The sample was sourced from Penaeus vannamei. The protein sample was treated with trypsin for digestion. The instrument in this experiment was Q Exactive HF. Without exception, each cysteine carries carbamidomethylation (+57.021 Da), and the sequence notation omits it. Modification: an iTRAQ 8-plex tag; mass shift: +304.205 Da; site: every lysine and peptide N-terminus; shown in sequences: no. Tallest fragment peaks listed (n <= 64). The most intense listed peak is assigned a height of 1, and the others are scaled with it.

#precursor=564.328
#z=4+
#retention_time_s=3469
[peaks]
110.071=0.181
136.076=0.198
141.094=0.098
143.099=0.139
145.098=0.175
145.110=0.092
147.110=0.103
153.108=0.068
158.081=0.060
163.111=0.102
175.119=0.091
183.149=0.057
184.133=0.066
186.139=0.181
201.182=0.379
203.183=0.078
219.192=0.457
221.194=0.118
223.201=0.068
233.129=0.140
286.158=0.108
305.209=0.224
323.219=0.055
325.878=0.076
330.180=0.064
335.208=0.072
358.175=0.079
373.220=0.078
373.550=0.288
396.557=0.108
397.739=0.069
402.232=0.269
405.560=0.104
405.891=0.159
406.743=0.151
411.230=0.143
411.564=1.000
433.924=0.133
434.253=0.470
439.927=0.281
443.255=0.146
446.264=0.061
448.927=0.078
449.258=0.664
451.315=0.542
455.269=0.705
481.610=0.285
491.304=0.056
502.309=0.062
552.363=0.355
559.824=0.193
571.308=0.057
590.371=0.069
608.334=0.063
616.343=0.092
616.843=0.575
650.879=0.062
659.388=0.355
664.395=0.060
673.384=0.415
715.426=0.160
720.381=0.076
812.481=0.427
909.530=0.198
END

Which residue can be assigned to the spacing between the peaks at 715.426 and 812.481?
Taking the difference yields 97.055, in agreement with proline (P), residue mass 97.053.

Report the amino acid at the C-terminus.
K, that is, lysine.

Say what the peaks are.
110.071 -> imm H, 136.076 -> imm Y, 286.158 -> b2++, 305.209 -> whole tag, 335.208 -> b3+++, 358.175 -> int(PPY), 373.550 -> b4+++, 397.739 -> y4-H2O++, 406.743 -> y4++, 411.564 -> b5+++, 434.253 -> b1, 446.264 -> y5-H2O++, 449.258 -> b6+++, 451.315 -> y1, 455.269 -> y5++, 481.610 -> b7+++, 502.309 -> b3++, 552.363 -> y2, 559.824 -> b4++, 571.308 -> b2, 608.334 -> b5-NH3++, 616.843 -> b5++, 673.384 -> b6++, 715.426 -> y3, 812.481 -> y4, 909.530 -> y5

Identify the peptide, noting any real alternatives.
- EHKDNLPPYTK | 99%

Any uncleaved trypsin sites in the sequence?
Yes; the enzyme missed 1, after K3.

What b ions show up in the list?
b1, b2, b3, b4, b5, b6 and b7.

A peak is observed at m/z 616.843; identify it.
The peak at m/z 616.843 is b5++: the first 5 residues (EHKDN), charge 2+.